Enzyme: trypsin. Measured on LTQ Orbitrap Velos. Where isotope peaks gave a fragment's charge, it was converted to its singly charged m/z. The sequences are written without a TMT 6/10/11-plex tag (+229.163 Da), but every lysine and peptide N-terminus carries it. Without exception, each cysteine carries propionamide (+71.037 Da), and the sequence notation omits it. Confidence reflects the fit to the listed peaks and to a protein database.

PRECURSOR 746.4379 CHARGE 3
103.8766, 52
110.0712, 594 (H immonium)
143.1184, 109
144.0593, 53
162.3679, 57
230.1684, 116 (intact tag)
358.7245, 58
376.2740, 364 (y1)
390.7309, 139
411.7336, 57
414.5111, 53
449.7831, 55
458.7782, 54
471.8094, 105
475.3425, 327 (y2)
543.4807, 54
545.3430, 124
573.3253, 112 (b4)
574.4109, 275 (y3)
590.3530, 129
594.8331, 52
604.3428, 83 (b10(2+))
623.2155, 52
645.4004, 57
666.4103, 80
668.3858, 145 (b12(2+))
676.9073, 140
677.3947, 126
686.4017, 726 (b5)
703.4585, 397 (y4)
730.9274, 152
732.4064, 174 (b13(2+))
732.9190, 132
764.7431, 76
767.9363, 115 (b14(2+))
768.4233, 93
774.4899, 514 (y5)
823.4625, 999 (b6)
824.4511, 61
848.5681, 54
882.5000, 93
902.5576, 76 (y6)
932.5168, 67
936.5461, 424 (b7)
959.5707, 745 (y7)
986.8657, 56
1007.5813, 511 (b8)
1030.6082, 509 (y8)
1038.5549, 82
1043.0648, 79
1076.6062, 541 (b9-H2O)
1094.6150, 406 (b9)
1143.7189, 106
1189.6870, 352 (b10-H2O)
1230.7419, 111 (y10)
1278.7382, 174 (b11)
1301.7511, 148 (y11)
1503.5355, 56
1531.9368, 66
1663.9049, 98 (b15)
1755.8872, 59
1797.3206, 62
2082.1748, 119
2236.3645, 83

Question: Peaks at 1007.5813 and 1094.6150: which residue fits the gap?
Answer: It works out to 87.0337, which fits serine (S) (residue mass 87.0320).

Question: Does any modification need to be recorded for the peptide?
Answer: No, there is none to report.

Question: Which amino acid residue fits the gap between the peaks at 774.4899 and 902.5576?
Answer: The distance between the peaks is 128.0677, which fits the residue mass of glutamine (Q), 128.0586.

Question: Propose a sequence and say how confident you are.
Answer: {"GNTALHIASLAGQAEVVK": "99%"}

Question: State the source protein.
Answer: Ankyrin-2 (Ank2, Q8C8R3), residues 97 to 114; number of other genes with the same peptide: 1.

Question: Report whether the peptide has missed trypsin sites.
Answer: Zero.

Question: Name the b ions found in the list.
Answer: b4, b5, b6, b7, b8, b9, b10, b11, b12, b13, b14 and b15.